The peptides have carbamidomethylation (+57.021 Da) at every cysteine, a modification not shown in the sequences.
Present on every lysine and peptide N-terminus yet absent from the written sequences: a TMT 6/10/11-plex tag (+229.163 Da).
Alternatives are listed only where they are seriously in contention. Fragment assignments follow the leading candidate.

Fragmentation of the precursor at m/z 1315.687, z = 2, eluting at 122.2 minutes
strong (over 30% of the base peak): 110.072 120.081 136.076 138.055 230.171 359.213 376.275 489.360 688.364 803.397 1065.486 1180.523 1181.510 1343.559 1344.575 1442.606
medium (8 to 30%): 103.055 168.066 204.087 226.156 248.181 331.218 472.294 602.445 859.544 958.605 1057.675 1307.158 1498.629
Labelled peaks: 376.275 is y1 +K | 489.360 is y2 +I | 602.445 is y3 +I | 859.544 is y5 +EQ | 958.605 is y6 +V | 1057.675 is y7 +V | 359.213 is b1 +E | 472.294 is b2 +L | 688.364 is b4 +SE | 803.397 is b5 +D | 1065.486 is b7 +FD | 1180.523 is b8 +D | 1343.559 is b9 +Y | 331.218 is a1 | 1307.158 is p-NH3++ | 120.081 is Imm-F | 136.076 is Imm-Y | 230.171 is whole tag
ID: ELSEDFDDYVMVVEQIIK
ID confidence: 0.99
Next best: none in contention
Modified residues: only the fixed ones
Chemical formula: C113[13C]8H190N22[15N]2O38S
Calculated mass: 2629.3603 Da
Explained intensity: 71%
Cleavages seen: 13 of 17
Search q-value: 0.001
Protein match: Complement C3 (C3, A0ABI8ASK7)
Residues: 1631-1648
Protein's organism: Felis catus
Residues the ladder does not order: S3-E4, F6-D7, V10-M11, E14-Q15

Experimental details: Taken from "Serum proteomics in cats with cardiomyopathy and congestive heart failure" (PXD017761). The origin of the sample is Felis catus. Sample conditions: material: serum. Cleavage enzyme: trypsin. Spectra were acquired on Q Exactive.